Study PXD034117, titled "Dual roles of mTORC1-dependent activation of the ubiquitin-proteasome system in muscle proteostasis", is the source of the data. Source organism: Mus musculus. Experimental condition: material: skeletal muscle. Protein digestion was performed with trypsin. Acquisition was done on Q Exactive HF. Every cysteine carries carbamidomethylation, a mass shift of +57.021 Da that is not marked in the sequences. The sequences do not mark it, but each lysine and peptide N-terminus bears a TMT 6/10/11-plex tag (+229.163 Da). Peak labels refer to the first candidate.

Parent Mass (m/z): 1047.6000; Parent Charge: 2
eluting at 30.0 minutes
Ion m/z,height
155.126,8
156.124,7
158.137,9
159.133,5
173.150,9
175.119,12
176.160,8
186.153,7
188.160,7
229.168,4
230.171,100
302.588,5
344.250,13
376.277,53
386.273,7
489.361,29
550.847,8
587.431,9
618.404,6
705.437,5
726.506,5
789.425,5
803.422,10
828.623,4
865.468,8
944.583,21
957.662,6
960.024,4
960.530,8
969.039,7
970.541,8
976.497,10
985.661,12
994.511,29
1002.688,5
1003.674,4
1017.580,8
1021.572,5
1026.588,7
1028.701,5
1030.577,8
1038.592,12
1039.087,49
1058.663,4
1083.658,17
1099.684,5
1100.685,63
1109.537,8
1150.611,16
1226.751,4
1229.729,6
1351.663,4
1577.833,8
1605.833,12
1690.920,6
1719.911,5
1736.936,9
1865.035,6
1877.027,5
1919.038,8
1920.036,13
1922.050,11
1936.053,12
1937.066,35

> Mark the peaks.
whole tag (230.171), y1 (376.277), b1 (386.273), y2 (489.361), b5++ (550.847), y3 (618.404), y4 (705.437), b2-NH3 (726.506), b9++ (803.422), a3 (828.623), y5 (865.468), a4 (957.662), y6-H2O (976.497), b4 (985.661), y6 (994.511), parent-H2O++ (1038.592), parent-NH3++ (1039.087), b5-NH3 (1083.658), b5 (1100.685), y7 (1109.537), b6 (1229.729), y9 (1351.663), a9 (1577.833), b9 (1605.833), y10-H2O (1690.920)

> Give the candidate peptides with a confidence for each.
RKLEDECSELK [0.99]